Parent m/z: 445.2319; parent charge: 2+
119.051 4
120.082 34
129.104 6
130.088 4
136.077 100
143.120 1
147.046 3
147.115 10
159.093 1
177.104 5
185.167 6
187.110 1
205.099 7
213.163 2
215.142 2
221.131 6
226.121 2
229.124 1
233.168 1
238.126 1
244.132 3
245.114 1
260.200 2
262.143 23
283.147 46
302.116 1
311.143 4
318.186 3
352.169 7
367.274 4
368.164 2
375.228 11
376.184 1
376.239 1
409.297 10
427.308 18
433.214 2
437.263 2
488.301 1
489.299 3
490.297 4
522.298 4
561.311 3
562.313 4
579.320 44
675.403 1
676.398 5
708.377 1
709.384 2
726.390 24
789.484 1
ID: YFGFIDK
Reliability: 99%
Mods: none
Formula: C45H60N8O11
Calculated mass: 888.4382 Da
Mass error: +12.5 ppm
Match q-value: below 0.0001
Measured neutral mass: 888.449 Da
Identified fragments: 120.082 = imm F | 129.104 = y(1)-H2O | 130.088 = y(1)-NH3 | 136.077 = imm Y | 147.115 = y(1) | 177.104 = internal FG-CO | 205.099 = internal FG | 244.132 = y(2)-H2O | 245.114 = y(2)-NH3 | 262.143 = y(2) | 283.147 = a(2) | 311.143 = b(2) | 318.186 = internal GFI | 352.169 = internal FGF | 368.164 = b(3) | 375.228 = y(3) | 433.214 = internal GFID | 522.298 = y(4) | 561.311 = y(5)-H2O | 579.320 = y(5) | 708.377 = y(6)-H2O | 726.390 = y(6)

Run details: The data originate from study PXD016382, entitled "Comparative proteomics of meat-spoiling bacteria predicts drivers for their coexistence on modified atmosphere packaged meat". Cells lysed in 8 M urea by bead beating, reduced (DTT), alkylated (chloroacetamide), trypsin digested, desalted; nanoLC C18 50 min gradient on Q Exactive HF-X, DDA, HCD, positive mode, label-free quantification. Conditions of this sample: material: bacterial cells; medium: meat simulation medium; time: exponential growth phase. Cleavage enzyme: trypsin. Instrument = Q Exactive HF-X; fragmentation = HCD.